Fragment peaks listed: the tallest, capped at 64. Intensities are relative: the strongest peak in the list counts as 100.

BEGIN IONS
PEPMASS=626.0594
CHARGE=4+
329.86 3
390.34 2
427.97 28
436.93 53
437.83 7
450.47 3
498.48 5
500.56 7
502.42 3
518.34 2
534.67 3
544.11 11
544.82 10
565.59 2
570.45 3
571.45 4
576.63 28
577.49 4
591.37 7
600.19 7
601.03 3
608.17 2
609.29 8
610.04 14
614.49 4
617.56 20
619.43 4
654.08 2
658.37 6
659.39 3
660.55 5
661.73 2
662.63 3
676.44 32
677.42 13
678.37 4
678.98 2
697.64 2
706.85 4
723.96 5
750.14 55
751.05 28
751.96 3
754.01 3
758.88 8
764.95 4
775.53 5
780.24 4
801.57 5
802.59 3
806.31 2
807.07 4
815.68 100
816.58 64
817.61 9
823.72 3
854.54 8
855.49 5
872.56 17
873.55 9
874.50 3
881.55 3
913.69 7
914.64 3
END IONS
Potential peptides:
1. MALPHYTAHTPMFMPVGTQGSVK (0.90)
Molecular formula: C112H173N29O30S3 | Mass error: +0.8 ppm | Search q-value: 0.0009 | Neutral mass: 2500.208 Da | Order not shown by the fragments: M1-F13, V16-G17, G20-K23
Identified fragments: 815.68 (b14^2), 750.14 (b13^2), 436.93 (y9^2), 676.44 (y7 or b12^2), 576.63 (b15^3), 872.56 (y9), 544.11 (b14^3), 873.55 (y9 13C), 775.53 (y8), 619.43 (y6), 518.34 (y5), 390.34 (y4)

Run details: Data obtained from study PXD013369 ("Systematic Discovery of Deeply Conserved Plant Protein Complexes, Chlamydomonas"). The sample was sourced from Chlamydomonas reinhardtii. Recorded for this sample: run type: fraction series; strain: UTEX 2337 (cell wall-less); material: whole cells; extract: nuclear extract (CelLytic PN kit); method: size exclusion fractionation (BioSep-SEC-s4000), Orbitrap Fusion; fraction: 27. Digestion protease: trypsin. Fragments were measured at unit resolution, so match them within 0.5 m/z.